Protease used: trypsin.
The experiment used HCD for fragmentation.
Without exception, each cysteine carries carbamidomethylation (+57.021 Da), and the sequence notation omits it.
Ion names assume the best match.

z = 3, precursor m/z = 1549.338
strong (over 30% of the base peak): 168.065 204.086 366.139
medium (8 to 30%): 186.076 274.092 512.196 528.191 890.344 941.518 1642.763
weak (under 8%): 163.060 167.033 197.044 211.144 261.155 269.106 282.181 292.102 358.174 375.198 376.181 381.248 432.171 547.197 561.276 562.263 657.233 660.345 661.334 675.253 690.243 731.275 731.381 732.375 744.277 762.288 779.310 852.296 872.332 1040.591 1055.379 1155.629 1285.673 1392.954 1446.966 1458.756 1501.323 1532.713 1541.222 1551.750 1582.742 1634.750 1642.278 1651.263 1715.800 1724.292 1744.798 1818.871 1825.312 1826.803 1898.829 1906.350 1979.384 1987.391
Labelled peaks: none made
Proposed sequence: none found
Neutral mass: 4644.992 Da